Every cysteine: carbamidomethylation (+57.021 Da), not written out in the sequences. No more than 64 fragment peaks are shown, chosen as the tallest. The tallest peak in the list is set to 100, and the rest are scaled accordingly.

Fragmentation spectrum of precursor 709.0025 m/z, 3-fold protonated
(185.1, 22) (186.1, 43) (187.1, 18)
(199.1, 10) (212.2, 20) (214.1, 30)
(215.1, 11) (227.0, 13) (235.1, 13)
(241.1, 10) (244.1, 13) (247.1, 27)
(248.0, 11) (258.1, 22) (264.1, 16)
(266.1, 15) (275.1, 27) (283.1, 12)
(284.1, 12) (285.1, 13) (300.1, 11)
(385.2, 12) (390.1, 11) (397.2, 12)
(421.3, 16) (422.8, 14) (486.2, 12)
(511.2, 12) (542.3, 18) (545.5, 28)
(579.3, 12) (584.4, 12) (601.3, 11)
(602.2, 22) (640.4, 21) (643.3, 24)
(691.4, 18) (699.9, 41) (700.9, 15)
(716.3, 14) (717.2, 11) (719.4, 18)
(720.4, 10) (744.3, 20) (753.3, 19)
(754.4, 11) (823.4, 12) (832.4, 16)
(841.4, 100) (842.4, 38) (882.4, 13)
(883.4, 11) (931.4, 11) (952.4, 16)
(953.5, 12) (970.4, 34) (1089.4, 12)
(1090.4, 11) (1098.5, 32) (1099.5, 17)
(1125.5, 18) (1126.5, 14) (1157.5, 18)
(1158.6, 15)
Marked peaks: 185.1 [y1 +R(+10.01)], 542.3 [y4 +GNW], 643.3 [y5 +T], 744.3 [y6 +T], 841.4 [y7 +P], 421.3 [y7^2+], 970.4 [y8 +E], 1098.5 [y9 +Q], 214.1 [b2 +NV], 285.1 [b3 +A], 486.2 [b6 +SGG], 691.4 [b16^2+], 823.4 [y7-H2O], 952.4 [y8-H2O], 186.1 [a2], 842.4 [y7 iso1], 953.5 [y8-H2O iso1], 1099.5 [y9 iso1]
Ranked matches:
1. NVASGGGGVGDGVQEPTTGNWR(+10.01) | 0.99
Modified residues: a heavy SILAC label on R22
Molecular formula: C81[13C]6H135N25[15N]4O33
Precursor mass error: -0.1 ppm
Intensity explained: 40%
Cleavages seen: 10 of 21
Protein's organism: Homo sapiens
Neutral mass: 2123.986 Da
Order not shown by the fragments: N1-V2, S4-G6, G7-V13, G19-W21

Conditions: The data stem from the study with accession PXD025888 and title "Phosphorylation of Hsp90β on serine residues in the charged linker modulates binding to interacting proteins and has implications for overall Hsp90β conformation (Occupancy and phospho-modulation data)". The analysed material came from Homo sapiens. MS instrument: Orbitrap Fusion. The fragment scans are low resolution (about ±0.5 m/z).